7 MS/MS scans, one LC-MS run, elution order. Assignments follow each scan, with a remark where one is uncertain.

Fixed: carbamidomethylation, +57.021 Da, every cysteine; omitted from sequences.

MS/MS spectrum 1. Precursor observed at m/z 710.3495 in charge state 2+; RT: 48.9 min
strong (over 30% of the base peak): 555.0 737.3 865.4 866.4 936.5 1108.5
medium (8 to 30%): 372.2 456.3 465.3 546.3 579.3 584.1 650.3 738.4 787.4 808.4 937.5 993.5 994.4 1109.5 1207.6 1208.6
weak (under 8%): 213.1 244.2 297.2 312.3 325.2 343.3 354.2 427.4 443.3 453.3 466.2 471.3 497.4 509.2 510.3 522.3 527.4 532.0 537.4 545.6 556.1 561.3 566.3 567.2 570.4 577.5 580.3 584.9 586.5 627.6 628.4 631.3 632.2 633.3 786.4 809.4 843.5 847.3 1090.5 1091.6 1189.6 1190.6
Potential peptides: {"IVVN[Deamidated]GAGASANSCAK": 0.99}
Precursor neutral mass: 1418.684 Da
Order not fixed by the main ion series: I1-V2, S12-K15
What each peak is: 213.1 b2 | 312.3 b3 | 427.4 b4 | 456.3 a5 | 465.3 y4 | 497.4 y11^2+ | 527.4 a6 | 537.4 b6-H2O | 555.0 y12^2+ | 561.3 y5-H2O | 579.3 y5 | 580.3 y5 isotope | 632.2 y6-H2O | 650.3 y6 | 737.3 y7 | 738.4 y7 isotope | 808.4 y8 | 809.4 y8 isotope | 865.4 y9 | 866.4 y9 isotope | 936.5 y10 | 993.5 y11 | 994.4 y11 isotope | 1090.5 y12-H2O | 1108.5 y12 | 1109.5 y12 isotope | 1189.6 y13-H2O | 1207.6 y13 | 1208.6 y13 isotope

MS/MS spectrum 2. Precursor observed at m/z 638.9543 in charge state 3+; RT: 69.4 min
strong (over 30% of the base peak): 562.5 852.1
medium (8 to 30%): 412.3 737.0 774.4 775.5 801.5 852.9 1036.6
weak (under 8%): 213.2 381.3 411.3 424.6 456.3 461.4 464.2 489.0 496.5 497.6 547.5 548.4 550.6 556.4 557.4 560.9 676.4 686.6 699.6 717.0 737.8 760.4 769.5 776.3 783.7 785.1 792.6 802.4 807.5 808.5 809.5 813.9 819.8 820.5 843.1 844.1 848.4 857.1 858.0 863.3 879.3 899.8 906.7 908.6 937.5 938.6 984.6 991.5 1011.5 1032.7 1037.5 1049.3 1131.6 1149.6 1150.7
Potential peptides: {"VLTETNHAGAM[Oxidation]YFCER": 0.99}
Source protein: diguanylate cyclase (B9G79_16530, A0A1Z3NC59)
Organism: Bdellovibrio bacteriovorus
Precursor neutral mass: 1913.841 Da
Order not fixed by the main ion series: T5-H7, G9-M11, Y12-F13, C14-R16
What each peak is: 213.2 b2 | 464.2 y3 | 560.9 y9^2+ | 562.5 b11-H2O^2+ or y14-H2O^3+ | 737.0 y12^2+ | 774.4 y5 | 801.5 y13^2+ | 852.1 y14^2+ | 908.6 y15^2+ | 1049.3 y8

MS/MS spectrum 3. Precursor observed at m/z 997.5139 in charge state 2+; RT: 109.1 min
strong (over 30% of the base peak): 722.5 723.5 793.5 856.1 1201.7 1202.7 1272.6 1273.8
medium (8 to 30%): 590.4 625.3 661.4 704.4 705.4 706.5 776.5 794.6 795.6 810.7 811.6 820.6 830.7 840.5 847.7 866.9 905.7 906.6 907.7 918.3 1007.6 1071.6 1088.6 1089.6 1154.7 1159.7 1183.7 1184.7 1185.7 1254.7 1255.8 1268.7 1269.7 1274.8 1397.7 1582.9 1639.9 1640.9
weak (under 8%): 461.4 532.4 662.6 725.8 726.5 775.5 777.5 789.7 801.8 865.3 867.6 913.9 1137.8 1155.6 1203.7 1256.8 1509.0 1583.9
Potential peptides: {"IAVAGGQENM[Oxidation]TLAPHLLEN": 0.90}
Precursor neutral mass: 1993.013 Da
Order not fixed by the main ion series: I1-A2, G6-Q7, H15-L16, L17-N19
What each peak is: 625.3 y5 | 704.4 y6-H2O | 705.4 y6-NH3 | 706.5 y6-NH3 isotope | 722.5 y6 | 723.5 y6 isotope | 726.5 b8 | 775.5 y7-H2O | 776.5 y7-NH3 | 777.5 y7-NH3 isotope | 793.5 y7 | 794.6 y7 isotope | 810.7 b16^2+ | 820.6 y15^2+ | 840.5 b9 | 856.1 y16^2+ | 905.7 y17^2+ | 906.6 y8 | 907.7 y8 isotope | 1007.6 y9 | 1071.6 b11-NH3 | 1088.6 b11 | 1089.6 b11 isotope | 1137.8 y10-NH3 | 1154.7 y10 | 1183.7 b12-H2O | 1184.7 b12-NH3 | 1185.7 b12-NH3 isotope | 1201.7 b12 | 1202.7 b12 isotope | 1254.7 b13-H2O | 1268.7 y11 | 1269.7 y11 isotope | 1272.6 b13 | 1273.8 b13 isotope | 1397.7 y12 | 1582.9 y14 | 1583.9 y14 isotope | 1639.9 y15 | 1640.9 y15 isotope

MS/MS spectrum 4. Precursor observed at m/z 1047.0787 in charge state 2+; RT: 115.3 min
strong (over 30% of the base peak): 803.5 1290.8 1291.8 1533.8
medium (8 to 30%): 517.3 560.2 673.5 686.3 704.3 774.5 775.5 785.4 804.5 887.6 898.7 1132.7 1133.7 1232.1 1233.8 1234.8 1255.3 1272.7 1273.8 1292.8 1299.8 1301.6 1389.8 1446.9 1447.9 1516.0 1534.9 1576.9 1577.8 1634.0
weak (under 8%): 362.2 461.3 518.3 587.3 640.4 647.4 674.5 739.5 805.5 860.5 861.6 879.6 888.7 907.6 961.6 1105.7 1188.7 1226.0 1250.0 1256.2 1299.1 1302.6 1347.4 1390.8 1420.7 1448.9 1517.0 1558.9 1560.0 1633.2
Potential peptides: {"VDMVISGVGTSGTITGVGTVLK at M+2": 0.90}
Source protein: cysteine synthase (B9G79_10430, A0A1Z3N940)
Organism: Bdellovibrio bacteriovorus
Precursor neutral mass: 2092.143 Da (M+2 peak)
Order not fixed by the main ion series: V1-I5, S11-T13, G16-V17, G18-K22
What each peak is: 517.3 y5 | 518.3 y5 isotope | 673.5 y7 | 774.5 y8 | 775.5 y8 isotope | 887.6 y9 | 888.7 y9 isotope | 1132.7 y12 | 1133.7 y12 isotope | 1233.8 y13 | 1272.7 y14-H2O | 1290.8 y14 | 1291.8 y14 isotope | 1389.8 y15 | 1446.9 y16 | 1447.9 y16 isotope | 1516.0 y17-H2O | 1533.8 y17 | 1534.9 y17 isotope

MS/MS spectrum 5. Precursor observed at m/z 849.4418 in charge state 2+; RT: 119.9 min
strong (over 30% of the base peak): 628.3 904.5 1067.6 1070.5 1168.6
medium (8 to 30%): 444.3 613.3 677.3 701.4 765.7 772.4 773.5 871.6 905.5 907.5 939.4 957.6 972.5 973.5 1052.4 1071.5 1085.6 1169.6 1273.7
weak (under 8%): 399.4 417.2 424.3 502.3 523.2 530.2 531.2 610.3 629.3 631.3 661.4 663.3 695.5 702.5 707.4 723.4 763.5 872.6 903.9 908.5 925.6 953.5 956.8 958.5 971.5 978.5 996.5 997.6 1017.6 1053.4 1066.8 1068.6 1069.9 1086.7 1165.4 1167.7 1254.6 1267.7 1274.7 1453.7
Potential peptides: {"M[Oxidation]YLGMLTVAPELQSK at M+1": 0.85}
Source protein: GNAT family N-acetyltransferase (B9G79_01600, A0A1Z3N4F0)
Organism: Bdellovibrio bacteriovorus
Precursor neutral mass: 1696.869 Da (M+1 peak)
Order not fixed by the main ion series: M1-L3, G4-M5, P10-K15
What each peak is: 424.3 b3 | 628.3 y12-H2O^2+ | 701.4 y6 | 702.5 y6 isotope | 707.4 b6-H2O | 772.4 y7 | 773.5 y7 isotope | 871.6 y8 | 872.6 y8 isotope | 907.5 b8-H2O | 908.5 b8-H2O isotope | 925.6 b8 | 972.5 y9 | 973.5 y9 isotope | 978.5 b9-H2O | 996.5 b9 | 997.6 b9 isotope | 1085.6 y10 | 1086.7 y10 isotope | 1273.7 y12 | 1274.7 y12 isotope

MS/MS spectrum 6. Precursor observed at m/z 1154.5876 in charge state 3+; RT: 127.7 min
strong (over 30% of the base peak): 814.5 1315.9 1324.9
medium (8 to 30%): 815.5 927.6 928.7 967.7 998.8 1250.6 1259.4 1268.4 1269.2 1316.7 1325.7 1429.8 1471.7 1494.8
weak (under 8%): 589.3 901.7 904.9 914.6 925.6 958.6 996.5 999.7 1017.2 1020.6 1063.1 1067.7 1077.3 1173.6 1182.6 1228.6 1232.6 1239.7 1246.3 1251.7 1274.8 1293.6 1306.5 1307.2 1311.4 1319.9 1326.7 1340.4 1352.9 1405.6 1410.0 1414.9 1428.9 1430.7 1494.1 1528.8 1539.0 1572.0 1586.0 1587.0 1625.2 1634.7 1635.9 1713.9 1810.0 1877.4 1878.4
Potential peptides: {"LHIVGDGTDYGDDIYLEGVNSETALPQISLTR": 0.90}
Source protein: Cell wall anchor protein (B9G79_12155, A0A1Z3N9W6)
Organism: Bdellovibrio bacteriovorus
Precursor neutral mass: 3460.741 Da
Order not fixed by the main ion series: L1-Y15, L16-E17, E22-T23, P26-Q27, I28-R32
What each peak is: 589.3 y5 | 814.5 y7 | 815.5 y7 isotope | 914.6 y17^2+ | 927.6 y8 | 928.7 y8 isotope | 967.7 b18^2+ | 1017.2 b19^2+ | 1228.6 y11 | 1232.6 b23^2+ | 1259.4 b24-H2O^2+ or b24-NH3^2+ | 1268.4 b24^2+ or y23-H2O^2+ | 1315.9 y12 | 1316.7 y12 isotope | 1324.9 b25^2+ | 1429.8 y13 | 1430.7 y13 isotope | 1471.7 b14 or y27^2+ | 1586.0 y15 | 1587.0 y15 isotope | 1634.7 b15 | 1635.9 b15 isotope

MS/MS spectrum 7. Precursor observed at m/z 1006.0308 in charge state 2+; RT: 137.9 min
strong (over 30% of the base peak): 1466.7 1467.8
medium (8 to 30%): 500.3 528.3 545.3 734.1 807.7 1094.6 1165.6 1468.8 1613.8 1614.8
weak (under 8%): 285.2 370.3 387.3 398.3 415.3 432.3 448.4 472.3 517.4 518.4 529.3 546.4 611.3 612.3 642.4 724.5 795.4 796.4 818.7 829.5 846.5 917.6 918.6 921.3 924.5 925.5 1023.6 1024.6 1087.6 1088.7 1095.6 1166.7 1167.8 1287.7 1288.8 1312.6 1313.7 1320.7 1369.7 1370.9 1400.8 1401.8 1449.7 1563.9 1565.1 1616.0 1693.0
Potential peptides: {"GINIFPGFAAVEALYEGN[Deamidated]K": 0.80}
Precursor neutral mass: 2010.047 Da
What each peak is: 285.2 b3 | 370.3 a4 | 398.3 b4 | 517.4 a5 | 528.3 b5-NH3 | 529.3 b5-NH3 isotope | 545.3 b5 | 546.4 b5 isotope | 611.3 y5 | 612.3 y5 isotope | 642.4 b6 | 724.5 y6 | 734.1 y14^2+ | 795.4 y7 | 796.4 y7 isotope | 807.7 y15^2+ | 829.5 b8-NH3 | 846.5 b8 | 917.6 b9 | 918.6 b9 isotope | 921.3 y17^2+ | 924.5 y8 | 925.5 y8 isotope | 1023.6 y9 | 1024.6 y9 isotope | 1087.6 b11 | 1088.7 b11 isotope | 1094.6 y10 | 1095.6 y10 isotope | 1165.6 y11 | 1166.7 y11 isotope | 1287.7 b13 | 1288.8 b13 isotope | 1312.6 y12 | 1313.7 y12 isotope | 1369.7 y13 | 1400.8 b14 | 1401.8 b14 isotope | 1466.7 y14 | 1467.8 y14 isotope | 1613.8 y15 | 1614.8 y15 isotope

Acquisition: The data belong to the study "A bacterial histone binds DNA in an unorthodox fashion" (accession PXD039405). Experimental condition: organism: Bdellovibrio bacteriovorus; material: cells; extract: sucrose gradient top fraction (soluble cytosolic proteins); method: LTQ Orbitrap Velos, CID, 120 min stepped gradient. The protein sample was treated with trypsin for digestion. Fragmented using CID. Expect fragment mass errors of up to 0.5 m/z.